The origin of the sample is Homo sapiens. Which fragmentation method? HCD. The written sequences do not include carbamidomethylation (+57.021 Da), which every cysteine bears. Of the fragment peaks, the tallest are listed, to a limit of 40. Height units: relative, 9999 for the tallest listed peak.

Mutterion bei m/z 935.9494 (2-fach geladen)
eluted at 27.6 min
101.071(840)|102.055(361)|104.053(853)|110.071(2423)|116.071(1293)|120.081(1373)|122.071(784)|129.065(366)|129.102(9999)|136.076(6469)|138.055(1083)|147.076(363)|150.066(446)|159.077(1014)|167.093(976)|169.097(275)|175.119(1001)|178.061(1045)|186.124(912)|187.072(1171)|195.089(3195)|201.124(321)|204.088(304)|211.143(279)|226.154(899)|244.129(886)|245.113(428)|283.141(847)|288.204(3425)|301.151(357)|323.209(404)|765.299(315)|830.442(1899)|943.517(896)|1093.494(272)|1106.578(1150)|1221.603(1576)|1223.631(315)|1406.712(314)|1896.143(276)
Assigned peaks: 175.12 is y1 +R; 288.20 is y2 +L; 830.44 is y7; 943.52 is y8 +I; 1106.58 is y9 +Y; 1221.60 is y10 +D; 1406.71 is y12 +GK; 187.07 is b2 +DA; 765.30 is b7; 159.08 is a2; 301.15 is internal-DGK; 102.06 is immonium E; 136.08 is immonium Y
Suggested sequence: DAYDGKDYIALNEDLR, 0.99
Modifications: none; Formula: C81H123N21O30; Monoisotopic mass: 1869.8745 Da; Error: +5.2 ppm; Explained intensity: 39%; Backbone bonds with an ion: 8 of 15; Organism: Homo sapiens; Neutral mass: 1869.884 Da; Order not fixed by the main ion series: D1-A2, Y3-D4, G5-K6, A10-D14